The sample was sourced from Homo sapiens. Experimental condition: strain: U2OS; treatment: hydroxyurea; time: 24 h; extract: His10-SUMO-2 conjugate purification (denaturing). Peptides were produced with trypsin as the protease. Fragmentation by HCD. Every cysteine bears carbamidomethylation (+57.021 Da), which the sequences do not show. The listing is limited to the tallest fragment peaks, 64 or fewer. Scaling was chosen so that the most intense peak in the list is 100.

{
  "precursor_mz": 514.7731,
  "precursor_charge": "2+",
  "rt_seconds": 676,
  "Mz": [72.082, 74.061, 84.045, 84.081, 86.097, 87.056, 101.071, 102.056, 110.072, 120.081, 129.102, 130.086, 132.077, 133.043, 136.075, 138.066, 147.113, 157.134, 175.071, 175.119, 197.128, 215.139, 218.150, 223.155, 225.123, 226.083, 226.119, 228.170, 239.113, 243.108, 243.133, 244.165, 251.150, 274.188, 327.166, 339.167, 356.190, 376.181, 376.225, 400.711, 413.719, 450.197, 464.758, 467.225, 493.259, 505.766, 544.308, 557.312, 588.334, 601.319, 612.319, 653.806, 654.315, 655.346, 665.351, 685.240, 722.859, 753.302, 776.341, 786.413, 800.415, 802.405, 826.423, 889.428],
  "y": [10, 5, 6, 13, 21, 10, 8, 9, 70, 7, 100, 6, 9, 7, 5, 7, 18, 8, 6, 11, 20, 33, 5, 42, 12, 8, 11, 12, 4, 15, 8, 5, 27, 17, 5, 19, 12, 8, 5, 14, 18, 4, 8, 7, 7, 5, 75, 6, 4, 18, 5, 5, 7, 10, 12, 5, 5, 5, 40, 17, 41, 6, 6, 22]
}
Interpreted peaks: E-H2O immonium at 84.045; K-NH3 immonium at 84.081; L/I immonium at 86.097; N immonium at 87.056; Q immonium at 101.071; a1 at 102.056; y1-H2O at 129.102; y1-NH3 at 130.086; y1 at 147.113; a2 at 215.139; y2 at 218.150; b2-H2O at 225.123; b2 at 243.133; PASA internal at 327.166; b3-H2O at 339.167; LNQ internal at 356.190; b4-H2O at 467.225; p-H2O²⁺ at 505.766; y6 at 544.308; y7-NH3 at 655.346; y8 at 786.413
Candidate peptides:
1. ELNQPASAAK (firm, 99%)
Mods: none
Error: +1.8 ppm
Intensity explained: 42%
Observed mass: 1027.532 Da